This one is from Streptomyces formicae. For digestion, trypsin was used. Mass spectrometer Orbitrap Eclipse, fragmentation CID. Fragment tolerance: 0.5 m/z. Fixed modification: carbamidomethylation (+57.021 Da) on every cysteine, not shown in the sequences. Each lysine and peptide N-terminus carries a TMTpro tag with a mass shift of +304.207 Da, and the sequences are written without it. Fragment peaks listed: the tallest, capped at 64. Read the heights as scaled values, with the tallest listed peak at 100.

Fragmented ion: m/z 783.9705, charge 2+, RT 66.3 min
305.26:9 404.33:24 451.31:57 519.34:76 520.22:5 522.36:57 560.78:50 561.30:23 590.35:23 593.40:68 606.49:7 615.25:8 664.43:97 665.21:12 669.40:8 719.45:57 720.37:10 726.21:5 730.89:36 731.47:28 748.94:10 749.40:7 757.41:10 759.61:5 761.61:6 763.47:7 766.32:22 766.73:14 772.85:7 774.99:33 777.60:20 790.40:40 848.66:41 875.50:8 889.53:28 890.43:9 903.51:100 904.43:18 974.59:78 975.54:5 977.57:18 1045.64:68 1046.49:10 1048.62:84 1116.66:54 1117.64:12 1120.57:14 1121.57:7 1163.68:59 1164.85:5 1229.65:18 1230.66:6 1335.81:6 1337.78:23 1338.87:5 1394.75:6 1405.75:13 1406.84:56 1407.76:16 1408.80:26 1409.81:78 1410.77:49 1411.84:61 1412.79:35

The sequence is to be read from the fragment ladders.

The precursor has m/z 783.9705 and charge 2+, which gives a neutral mass of 1565.926 Da.

y ions read from the C-terminal end; the starting point is water plus a proton (19.018):
y1 451.31: +432.29 = K(+304.21)
y2 522.36: +71.05 = A
y3 593.40: +71.04 = A
y4 664.43: +71.03 = A
y5 777.60: +113.17 = L/I
y6 848.66: +71.06 = A
y7 977.57: +128.91 = E
y8 1048.62: +71.05 = A
y9 1163.68: +115.06 = D
The gap from the last y ion to the whole peptide (MH+) is 403.25, which corresponds to V with the terminal +304.21

b ladder, starting at 1.007 for a proton, read from the N-terminus:
b1 404.33: +403.32 = V with the terminal +304.21
b2 519.34: +115.01 = D
b3 590.35: +71.01 = A
b4 719.45: +129.10 = E
b5 790.40: +70.95 = A
b6 903.51: +113.11 = L/I
b7 974.59: +71.08 = A
b8 1045.64: +71.05 = A
b9 1116.66: +71.02 = A
The whole peptide (MH+ - H2O) lies 432.26 above the last b ion, matching K(+304.21)

Record: peptide VDAEAIAAAK, matched; mass 1565.927 Da, calculated. The mass differences alone cannot distinguish L from I.

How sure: secure, 99%
Peak labels: b1 = 404.33 | y1 = 451.31 | b2 = 519.34 | b2 13C = 520.22 | y2 = 522.36 | b3 = 590.35 | y3 = 593.40 | y4 = 664.43 | b4 = 719.45 | b4 13C = 720.37 | y5-18 = 759.61 | precursor-18(2+) = 774.99 | y5 = 777.60 | b5 = 790.40 | y6 = 848.66 | a6 = 875.50 | b6 = 903.51 | b6 13C = 904.43 | b7 = 974.59 | b7 13C = 975.54 | y7 = 977.57 | b8 = 1045.64 | b8 13C = 1046.49 | y8 = 1048.62 | b9 = 1116.66 | b9 13C = 1117.64 | y9 = 1163.68 | y9 13C = 1164.85